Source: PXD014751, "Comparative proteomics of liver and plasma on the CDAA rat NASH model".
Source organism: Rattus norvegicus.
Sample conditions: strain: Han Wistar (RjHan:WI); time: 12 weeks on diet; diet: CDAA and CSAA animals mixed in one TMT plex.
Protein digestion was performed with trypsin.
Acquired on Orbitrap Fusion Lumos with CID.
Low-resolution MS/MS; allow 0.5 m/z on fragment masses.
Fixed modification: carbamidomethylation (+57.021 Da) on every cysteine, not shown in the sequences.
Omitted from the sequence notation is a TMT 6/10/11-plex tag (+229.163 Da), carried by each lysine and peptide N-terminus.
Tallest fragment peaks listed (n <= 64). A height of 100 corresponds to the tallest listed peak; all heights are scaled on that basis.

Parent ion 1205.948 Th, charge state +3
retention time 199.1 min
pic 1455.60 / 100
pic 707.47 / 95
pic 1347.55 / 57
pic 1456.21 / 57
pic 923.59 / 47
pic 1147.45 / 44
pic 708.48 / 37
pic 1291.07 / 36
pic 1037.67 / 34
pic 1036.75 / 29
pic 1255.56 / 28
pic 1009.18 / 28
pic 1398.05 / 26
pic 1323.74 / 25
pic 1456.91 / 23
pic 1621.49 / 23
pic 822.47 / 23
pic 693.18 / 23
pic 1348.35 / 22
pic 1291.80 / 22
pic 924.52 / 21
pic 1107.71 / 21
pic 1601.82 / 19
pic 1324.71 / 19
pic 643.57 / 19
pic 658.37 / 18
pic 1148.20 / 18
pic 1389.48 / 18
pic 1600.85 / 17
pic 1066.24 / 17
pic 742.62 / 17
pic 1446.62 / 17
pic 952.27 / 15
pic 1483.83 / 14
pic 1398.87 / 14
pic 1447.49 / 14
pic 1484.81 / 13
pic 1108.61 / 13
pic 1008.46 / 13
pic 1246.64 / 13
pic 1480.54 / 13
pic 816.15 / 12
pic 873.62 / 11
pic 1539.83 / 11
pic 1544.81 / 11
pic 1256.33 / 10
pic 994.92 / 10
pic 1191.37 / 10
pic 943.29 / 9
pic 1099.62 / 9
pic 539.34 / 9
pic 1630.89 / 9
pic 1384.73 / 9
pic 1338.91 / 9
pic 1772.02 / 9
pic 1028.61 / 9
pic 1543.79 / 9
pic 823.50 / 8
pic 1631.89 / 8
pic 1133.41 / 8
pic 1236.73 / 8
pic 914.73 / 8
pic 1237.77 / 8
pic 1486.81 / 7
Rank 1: SFGHPSSVAGEVVFNTGLGGYSEALTDPAYK
Assignment confidence: confident, 99%
Alternatives: none in contention
Mods: only the fixed ones | Intensity explained: 66% | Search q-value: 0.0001 | Protein match: Carbamoyl-phosphate synthase [ammonia], mitochondrial (Cps1, P07756) | Location: 60-90 | Taxon: Rattus norvegicus | Measured neutral mass: 3614.822 Da | Peptide ends: one end was not made by the enzyme
Annotation:
  539.34 y2+
  707.47 y4+
  822.47 y5+
  923.59 y6+
  1036.75 y7+
  1107.71 y8+
  1236.73 y9+
  1323.74 y10+
  1486.81 y11+
  1543.79 y12+
  1600.85 y13+
  658.37 b4+
  1028.61 b8+
  1099.62 b9+
  643.57 b11++
  1384.73 b12+
  693.18 b12++
  1483.83 b13+
  742.62 b13++
  1630.89 b14+
  816.15 b14++
  952.27 b17++
  1008.46 b18++
  1147.45 b21++
  1291.07 b24++
  1347.55 b25++
  1398.05 b26++
  1455.60 b27++
  914.73 b16-H2O++
  708.48 y4+ M+1
  823.50 y5+ M+1
  924.52 y6+ M+1
  1108.61 y8+ M+1
  1237.77 y9+ M+1
  1324.71 y10+ M+1
  1484.81 b13+ M+1
  1601.82 y13+ M+1
  1631.89 b14+ M+1